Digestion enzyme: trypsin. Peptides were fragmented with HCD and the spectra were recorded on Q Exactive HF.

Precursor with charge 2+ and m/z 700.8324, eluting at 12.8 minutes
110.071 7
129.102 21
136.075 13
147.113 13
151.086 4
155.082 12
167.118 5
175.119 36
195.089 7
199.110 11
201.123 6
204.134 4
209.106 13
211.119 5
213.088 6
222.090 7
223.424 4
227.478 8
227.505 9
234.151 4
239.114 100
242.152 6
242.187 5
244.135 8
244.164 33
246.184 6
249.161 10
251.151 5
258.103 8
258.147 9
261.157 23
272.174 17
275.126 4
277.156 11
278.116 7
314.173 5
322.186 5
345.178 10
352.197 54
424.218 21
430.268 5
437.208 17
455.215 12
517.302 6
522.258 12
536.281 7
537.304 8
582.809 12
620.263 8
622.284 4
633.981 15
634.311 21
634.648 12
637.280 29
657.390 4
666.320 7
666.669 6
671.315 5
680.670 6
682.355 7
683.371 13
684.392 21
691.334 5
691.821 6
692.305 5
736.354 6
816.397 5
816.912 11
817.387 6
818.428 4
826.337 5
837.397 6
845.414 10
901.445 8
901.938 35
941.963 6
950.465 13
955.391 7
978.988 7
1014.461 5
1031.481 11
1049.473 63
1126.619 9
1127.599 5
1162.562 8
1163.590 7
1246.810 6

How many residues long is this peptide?
14 residues.

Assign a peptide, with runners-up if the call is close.
THIPDTVN[+0.9840]GSSSGK
Reliability: 0.95

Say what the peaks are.
y1 +K at 147.11, y2 +G at 204.13, y6 at 522.26, y7 +N[+0.9840] at 637.28, y8 +V at 736.35, y9 +T at 837.40, y11 +PD at 1049.47, y12 +I at 1162.56, b2 +TH at 239.11, b3 +I at 352.20, y1-H2O at 129.10, a2 at 211.12, H immonium at 110.07

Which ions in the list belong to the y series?
y1, y2, y6, y7, y8, y9, y11 and y12.

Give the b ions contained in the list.
b2 and b3.

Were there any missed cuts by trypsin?
Count: 0.